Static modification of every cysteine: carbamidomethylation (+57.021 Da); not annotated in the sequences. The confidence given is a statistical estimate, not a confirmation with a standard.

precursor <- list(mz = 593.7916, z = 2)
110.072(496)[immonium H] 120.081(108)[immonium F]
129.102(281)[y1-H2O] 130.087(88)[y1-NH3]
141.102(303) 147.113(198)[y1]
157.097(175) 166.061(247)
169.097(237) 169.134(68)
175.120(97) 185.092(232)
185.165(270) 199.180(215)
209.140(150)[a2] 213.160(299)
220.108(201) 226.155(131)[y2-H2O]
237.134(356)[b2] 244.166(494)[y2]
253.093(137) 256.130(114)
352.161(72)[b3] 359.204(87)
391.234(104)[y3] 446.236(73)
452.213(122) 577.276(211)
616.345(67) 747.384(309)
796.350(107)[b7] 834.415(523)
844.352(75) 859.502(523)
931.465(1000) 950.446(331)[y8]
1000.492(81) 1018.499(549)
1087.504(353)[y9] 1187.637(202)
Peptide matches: {"VHDSLEDFPK": 0.99}
Elemental formula: C53H79N13O18
Calculated mass: 1185.5666 Da
Mass error: +1.7 ppm
Matched intensity: 34%
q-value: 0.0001
Species: Homo sapiens
Measured neutral mass: 1185.569 Da

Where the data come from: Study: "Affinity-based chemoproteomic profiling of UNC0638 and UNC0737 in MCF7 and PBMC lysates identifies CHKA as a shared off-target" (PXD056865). Material from Homo sapiens was analysed. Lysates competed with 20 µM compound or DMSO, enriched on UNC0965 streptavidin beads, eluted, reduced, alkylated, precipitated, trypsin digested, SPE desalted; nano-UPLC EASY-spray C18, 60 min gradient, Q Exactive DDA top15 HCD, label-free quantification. Conditions of this sample: strain: MCF7; material: whole cell lysate; extract: affinity pull-down on immobilised UNC0965 (biotinylated UNC0638). The peptides come from proteins digested with trypsin. The data come from Q Exactive. Where isotope peaks gave a fragment's charge, it was converted to its singly charged m/z.